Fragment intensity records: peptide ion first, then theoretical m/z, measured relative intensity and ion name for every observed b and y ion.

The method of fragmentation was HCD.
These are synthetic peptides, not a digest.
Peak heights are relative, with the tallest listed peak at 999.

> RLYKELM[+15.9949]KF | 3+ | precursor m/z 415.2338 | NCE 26
166.086[589] = y1
270.192[200] = b2
277.654[40] = y4(2+)
281.179[100] = b4(2+)
294.181[260] = y2
342.175[30] = y5(2+)
345.700[619] = b5(2+)
402.242[230] = b6(2+)
406.223[60] = y6(2+)
433.256[999] = b3
441.217[250] = y3
475.760[110] = b7(2+)
539.807[819] = b8(2+)
554.301[400] = y4
561.351[619] = b4
683.343[350] = y5
690.393[140] = b5
803.477[70] = b6
811.438[30] = y6
950.513[60] = b7

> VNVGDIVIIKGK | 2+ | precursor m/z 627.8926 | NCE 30
147.113[100] = y1
204.134[140] = y2
214.119[999] = b2
313.187[220] = b3
332.229[180] = y3
370.208[20] = b4
445.313[160] = y4
471.803[10] = y9(2+)
485.235[20] = b5
521.337[160] = y10(2+)
558.397[160] = y5
578.358[170] = y11(2+)
598.320[50] = b6
657.466[250] = y6
697.388[50] = b7
770.550[150] = y7
885.577[130] = y8
942.598[819] = y9
1041.667[370] = y10
1155.710[70] = y11

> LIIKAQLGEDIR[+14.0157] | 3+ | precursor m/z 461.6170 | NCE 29
189.135[120] = y1
227.175[300] = b2
302.219[999] = y2
417.246[140] = y3
522.296[410] = y9(2+)
546.288[130] = y4
578.838[829] = y10(2+)
603.310[619] = y5
635.380[210] = y11(2+)
667.450[140] = b6
716.394[280] = y6
844.452[200] = y7
915.489[879] = y8
1043.584[90] = y9

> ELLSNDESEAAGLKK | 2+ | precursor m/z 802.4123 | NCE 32
147.113[120] = y1
243.134[999] = b2
275.208[170] = y2
356.218[120] = b3
388.292[40] = y3
443.250[40] = b4
445.313[230] = y4
466.756[10] = y9(2+)
516.350[190] = y5
524.269[30] = y10(2+)
581.291[110] = y11(2+)
587.388[200] = y6
624.807[350] = y12(2+)
681.349[390] = y13(2+)
716.430[100] = y7
737.891[50] = y14(2+)
801.362[10] = b7
932.505[230] = y9
1047.532[270] = y10
1161.575[280] = y11
1248.607[729] = y12
1361.691[200] = y13

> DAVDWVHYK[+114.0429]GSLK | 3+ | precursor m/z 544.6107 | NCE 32
147.113[240] = y1
187.071[599] = b2
260.197[70] = y2
286.140[60] = b3
347.229[30] = y3
404.250[150] = y4
473.759[500] = y7(2+)
523.293[250] = y8(2+)
616.333[390] = y9(2+)
646.388[200] = y5
673.846[999] = y10(2+)
723.380[639] = y11(2+)
758.899[40] = y12(2+)
809.452[420] = y6
946.510[539] = y7
1045.579[130] = y8
1231.658[20] = y9
1346.685[10] = y10

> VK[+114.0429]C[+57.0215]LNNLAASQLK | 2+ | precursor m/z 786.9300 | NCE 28
147.113[80] = y1
260.197[80] = y2
342.214[220] = b2
388.255[40] = y3
475.287[180] = y4
502.244[110] = b3
546.325[140] = y5
615.328[40] = b4
617.362[230] = y6
713.877[40] = b12(2+)
729.371[140] = b5
730.446[120] = y7
737.396[350] = y12(2+)
844.489[120] = y8
956.498[70] = b7
958.532[340] = y9
1027.535[120] = b8
1071.616[270] = y10
1098.572[100] = b9
1185.604[50] = b10
1231.646[999] = y11

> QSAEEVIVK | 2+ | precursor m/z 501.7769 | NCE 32
147.113[999] = y1
216.098[200] = b2
246.181[899] = y2
359.265[509] = y3
394.232[40] = y7(2+)
458.334[400] = y4
587.376[669] = y5
644.289[40] = b6
716.419[619] = y6
787.456[569] = y7
856.441[40] = b8
874.488[320] = y8

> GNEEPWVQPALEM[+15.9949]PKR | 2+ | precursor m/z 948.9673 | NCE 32
172.072[236] = b2
175.119[135] = y1
301.114[292] = b3
400.267[135] = y3
430.157[79] = b4
479.263[34] = y8(2+)
527.210[45] = b5
547.302[90] = y4
592.826[22] = y10(2+)
676.345[67] = y5
685.866[22] = y11(2+)
713.289[79] = b6
734.392[225] = y12(2+)
789.429[56] = y6
812.357[168] = b7
860.466[45] = y7
940.416[90] = b8
957.519[999] = y8
1085.577[460] = y9
1184.646[236] = y10
1370.725[56] = y11
1467.778[191] = y12

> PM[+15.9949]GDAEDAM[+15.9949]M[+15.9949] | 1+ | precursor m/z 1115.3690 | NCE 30
245.095[500] = b2
302.117[230] = b3
313.089[420] = y2
384.126[230] = y3
417.144[539] = b4
488.181[320] = b5
617.224[829] = b6
699.232[140] = y6
732.250[999] = b7
803.288[350] = b8
871.281[140] = y8
950.323[200] = b9

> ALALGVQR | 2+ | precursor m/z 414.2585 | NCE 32
175.119[170] = y1
185.128[529] = b2
256.166[210] = b3
286.679[10] = y5(2+)
303.178[50] = y2
402.246[60] = y3
459.267[719] = y4
572.352[480] = y5
643.389[999] = y6
756.473[30] = y7

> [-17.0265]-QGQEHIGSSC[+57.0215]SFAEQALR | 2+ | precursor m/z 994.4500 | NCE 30
175.119[130] = y1
288.203[30] = y2
297.119[70] = b3
359.240[50] = y3
426.162[20] = b4
487.299[120] = y4
563.221[999] = b5
616.341[50] = y5
676.305[380] = b6
687.378[80] = y6
713.343[10] = y13(2+)
733.326[120] = b7
781.873[250] = y14(2+)
820.358[50] = b8
834.447[40] = y7
846.394[30] = y15(2+)
907.390[20] = b9
921.479[80] = y8
1067.421[30] = b10
1081.510[70] = y9
1154.453[20] = b11
1168.542[150] = y10
1255.574[140] = y11
1301.521[20] = b12
1312.595[939] = y12
1372.559[20] = b13
1425.679[300] = y13
1501.601[30] = b14
1562.738[30] = y14
1629.660[20] = b15
1700.697[10] = b16
1813.781[10] = b17